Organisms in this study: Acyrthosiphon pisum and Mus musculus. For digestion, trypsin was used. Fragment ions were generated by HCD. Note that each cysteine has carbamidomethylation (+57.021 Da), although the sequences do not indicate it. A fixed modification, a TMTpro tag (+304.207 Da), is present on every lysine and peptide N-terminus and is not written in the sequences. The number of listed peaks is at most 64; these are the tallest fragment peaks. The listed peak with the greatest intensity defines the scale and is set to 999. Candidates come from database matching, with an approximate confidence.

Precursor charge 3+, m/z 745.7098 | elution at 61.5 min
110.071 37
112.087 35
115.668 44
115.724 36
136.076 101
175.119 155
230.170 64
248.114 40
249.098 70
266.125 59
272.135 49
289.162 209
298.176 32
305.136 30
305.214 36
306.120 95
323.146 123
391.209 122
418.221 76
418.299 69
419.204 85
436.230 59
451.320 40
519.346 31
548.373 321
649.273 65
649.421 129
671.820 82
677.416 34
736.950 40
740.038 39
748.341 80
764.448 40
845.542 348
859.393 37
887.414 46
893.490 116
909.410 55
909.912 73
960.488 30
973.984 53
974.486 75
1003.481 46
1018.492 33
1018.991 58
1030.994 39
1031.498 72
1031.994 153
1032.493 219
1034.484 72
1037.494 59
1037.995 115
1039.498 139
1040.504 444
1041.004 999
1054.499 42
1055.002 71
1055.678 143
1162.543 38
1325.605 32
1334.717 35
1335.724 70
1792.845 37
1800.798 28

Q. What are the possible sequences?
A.
1. LTTGSEYQFRVCAENR - high, 99%

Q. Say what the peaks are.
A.
175.119	y1
289.162	y2
649.273	y5
748.341	y6
671.820	y10++
909.410	y15++
418.299	b1
519.346	b2
677.416	b4
764.448	b5
893.490	b6
973.984	b14++
272.135	y2-NH3
887.414	y7-NH3
1034.484	y8-NH3
1162.543	y9-NH3
1325.605	y10-NH3
1800.798	y15-NH3
649.421	a4
740.038	p-NH3+++
112.087	imm. R-NH3
136.076	imm. Y
305.214	tag ion
909.912	y15++ iso1
974.486	b14++ iso1

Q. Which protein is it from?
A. Titin (Ttn, A2ASS6, Mus musculus), residues 27340 to 27355.

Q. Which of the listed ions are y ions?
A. y1, y2, y5, y6, y10 and y15.